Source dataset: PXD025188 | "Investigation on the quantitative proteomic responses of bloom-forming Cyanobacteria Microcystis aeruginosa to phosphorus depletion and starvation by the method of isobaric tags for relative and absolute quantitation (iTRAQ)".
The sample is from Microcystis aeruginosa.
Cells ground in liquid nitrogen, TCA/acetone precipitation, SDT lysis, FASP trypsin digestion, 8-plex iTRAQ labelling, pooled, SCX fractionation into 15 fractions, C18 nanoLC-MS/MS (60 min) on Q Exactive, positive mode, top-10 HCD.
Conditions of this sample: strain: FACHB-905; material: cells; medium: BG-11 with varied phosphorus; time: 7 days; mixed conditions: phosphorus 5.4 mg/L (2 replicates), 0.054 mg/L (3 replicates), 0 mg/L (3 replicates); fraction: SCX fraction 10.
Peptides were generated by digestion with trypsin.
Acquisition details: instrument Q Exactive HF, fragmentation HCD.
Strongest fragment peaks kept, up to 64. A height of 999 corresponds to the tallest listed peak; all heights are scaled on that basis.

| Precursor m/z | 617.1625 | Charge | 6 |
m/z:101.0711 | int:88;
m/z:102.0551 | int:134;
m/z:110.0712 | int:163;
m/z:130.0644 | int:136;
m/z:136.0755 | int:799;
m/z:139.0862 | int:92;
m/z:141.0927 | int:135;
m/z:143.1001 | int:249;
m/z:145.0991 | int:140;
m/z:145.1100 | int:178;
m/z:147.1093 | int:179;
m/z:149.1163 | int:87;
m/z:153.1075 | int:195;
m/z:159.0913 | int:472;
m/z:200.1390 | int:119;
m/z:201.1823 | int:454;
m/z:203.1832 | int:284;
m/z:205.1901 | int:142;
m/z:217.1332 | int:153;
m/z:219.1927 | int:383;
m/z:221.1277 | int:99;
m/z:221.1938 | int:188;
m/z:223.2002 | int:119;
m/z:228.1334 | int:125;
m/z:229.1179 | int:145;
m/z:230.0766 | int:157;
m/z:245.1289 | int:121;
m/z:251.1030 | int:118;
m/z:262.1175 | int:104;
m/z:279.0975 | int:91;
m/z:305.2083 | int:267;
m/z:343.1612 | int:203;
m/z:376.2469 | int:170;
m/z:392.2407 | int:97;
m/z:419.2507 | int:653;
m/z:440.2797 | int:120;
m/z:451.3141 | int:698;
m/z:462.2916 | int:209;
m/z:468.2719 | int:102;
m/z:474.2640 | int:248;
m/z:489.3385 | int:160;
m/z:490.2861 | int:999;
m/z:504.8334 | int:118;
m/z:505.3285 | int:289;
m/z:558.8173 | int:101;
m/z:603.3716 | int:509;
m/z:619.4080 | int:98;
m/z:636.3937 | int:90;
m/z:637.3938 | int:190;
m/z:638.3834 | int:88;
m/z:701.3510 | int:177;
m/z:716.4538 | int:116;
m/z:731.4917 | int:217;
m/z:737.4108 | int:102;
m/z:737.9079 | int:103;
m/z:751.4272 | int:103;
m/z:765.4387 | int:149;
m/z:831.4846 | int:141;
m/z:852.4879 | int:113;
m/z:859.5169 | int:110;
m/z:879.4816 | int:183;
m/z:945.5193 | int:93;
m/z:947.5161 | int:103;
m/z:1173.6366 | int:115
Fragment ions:
| m/z | ion |
|---|---|
| 451.3141 | y1 |
| 637.3938 | y2 |
| 751.4272 | y3 |
| 852.4879 | y4 |
| 419.2507 | b1 |
| 490.2861 | b2 |
| 603.3716 | b3 |
| 716.4538 | b4 |
| 831.4846 | b5 |
| 945.5193 | b6 |
| 1173.6366 | b8 |
| 462.2916 | a2 |
| 102.0551 | Imm-E |
| 136.0755 | Imm-Y |
| 159.0913 | Imm-W |
| 305.2083 | whole tag |
Leading candidate: [+304.2054]-NAIIDNLDYAFTN[+0.9840]GIDK[+304.2054]DEITNWK[+304.2054] selected as M+1 (confidence 0.85); else something else (confidence 0.15)
Molecular formula: C145[13C]21H258N39[15N]3O52
Calculated monoisotopic mass: 3695.9451 Da
Cleavages seen: 11 of 23
Source protein: Probable phosphoketolase (MAE_34870, B0JMM4)
Protein positions: 780-803
Order not fixed by the main ion series: L7-D8, Y9-I20